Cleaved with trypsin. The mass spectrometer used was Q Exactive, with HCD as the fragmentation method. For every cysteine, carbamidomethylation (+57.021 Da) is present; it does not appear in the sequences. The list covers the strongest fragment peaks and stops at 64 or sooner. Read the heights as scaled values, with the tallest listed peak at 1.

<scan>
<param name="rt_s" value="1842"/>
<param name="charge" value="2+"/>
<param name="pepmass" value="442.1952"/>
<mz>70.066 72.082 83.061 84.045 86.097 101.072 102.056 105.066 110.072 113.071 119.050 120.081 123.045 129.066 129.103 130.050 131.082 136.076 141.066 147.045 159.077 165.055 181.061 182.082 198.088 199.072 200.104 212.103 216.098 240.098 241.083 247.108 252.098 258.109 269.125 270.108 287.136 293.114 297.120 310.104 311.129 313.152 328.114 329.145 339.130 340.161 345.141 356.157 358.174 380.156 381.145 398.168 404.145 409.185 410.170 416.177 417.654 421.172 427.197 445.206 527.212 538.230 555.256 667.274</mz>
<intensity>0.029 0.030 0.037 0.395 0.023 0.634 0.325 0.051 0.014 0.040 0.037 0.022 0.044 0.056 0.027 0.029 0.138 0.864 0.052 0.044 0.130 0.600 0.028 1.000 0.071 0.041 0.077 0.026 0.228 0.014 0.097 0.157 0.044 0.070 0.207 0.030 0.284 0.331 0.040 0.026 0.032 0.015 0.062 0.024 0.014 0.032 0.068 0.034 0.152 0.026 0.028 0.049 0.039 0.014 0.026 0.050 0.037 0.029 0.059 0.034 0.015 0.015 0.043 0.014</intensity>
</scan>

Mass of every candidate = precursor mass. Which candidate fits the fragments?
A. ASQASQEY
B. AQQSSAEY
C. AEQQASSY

Option: A; peptide: ASQASQEY. b and y ion matches: 5 for A, 3 for B and 2 for C.

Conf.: confident
Peaks accounted for: 84.05: immonium E-H2O, 101.07: immonium Q, 102.06: immonium E, 131.08: a2, 136.08: immonium Y, 141.07: b2-H2O, 159.08: b2, 182.08: y1, 198.09: internal SQ-H2O, 200.10: internal QA, 216.10: internal SQ, 240.10: internal QE-H2O, 258.11: internal QE, 269.13: b3-H2O, 270.11: b3-NH3, 287.14: b3, 293.11: y2-H2O, 340.16: b4-H2O, 345.14: internal SQE, 358.17: b4, 416.18: internal ASQE, 421.17: y3-H2O, 427.20: b5-H2O, 445.21: b5, 555.26: b6-H2O